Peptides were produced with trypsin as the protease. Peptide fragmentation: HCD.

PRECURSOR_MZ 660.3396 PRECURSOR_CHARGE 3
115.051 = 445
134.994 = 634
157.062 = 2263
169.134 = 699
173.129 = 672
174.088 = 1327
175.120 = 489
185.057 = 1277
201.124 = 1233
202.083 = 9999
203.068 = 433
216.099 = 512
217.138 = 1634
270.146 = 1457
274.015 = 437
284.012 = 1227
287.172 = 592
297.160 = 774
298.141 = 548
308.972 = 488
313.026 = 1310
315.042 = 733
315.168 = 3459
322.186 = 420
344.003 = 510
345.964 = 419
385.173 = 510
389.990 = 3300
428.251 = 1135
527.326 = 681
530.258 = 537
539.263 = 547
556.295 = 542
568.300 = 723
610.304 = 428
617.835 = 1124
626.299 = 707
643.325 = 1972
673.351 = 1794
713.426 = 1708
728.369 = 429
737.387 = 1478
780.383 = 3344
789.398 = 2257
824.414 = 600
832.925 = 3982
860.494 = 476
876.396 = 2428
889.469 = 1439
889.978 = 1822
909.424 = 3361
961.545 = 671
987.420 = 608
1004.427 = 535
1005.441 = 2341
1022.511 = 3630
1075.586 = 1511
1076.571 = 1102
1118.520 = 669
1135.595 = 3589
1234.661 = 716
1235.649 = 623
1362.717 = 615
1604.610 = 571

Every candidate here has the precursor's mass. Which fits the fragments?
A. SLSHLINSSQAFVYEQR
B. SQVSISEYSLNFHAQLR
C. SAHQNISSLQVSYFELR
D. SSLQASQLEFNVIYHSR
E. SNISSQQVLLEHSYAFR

Option E: SNISSQQVLLEHSYAFR.

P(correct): 99%
Interpreted peaks: y1 at 175.120, y2 at 322.186, y4 at 556.295, y5 at 643.325, y6 at 780.383, y7 at 909.424, y8 at 1022.511, y9 at 1135.595, y9²⁺ at 568.300, y10 at 1234.661, y10²⁺ at 617.835, y11 at 1362.717, y14²⁺ at 832.925, y15²⁺ at 889.469, b2 at 202.083, b3 at 315.168, y4-NH3 at 539.263, y5-NH3 at 626.299, y11-NH3²⁺ at 673.351, y12-NH3²⁺ at 737.387, y14-NH3²⁺ at 824.414, b2-NH3 at 185.057, b3-H2O at 297.160, b3-NH3 at 298.141, b4-NH3 at 385.173, a2 at 174.088, a3 at 287.172, int. IS-CO at 173.129, int. IS at 201.124, int. SQ at 216.099, y15²⁺ isotope at 889.978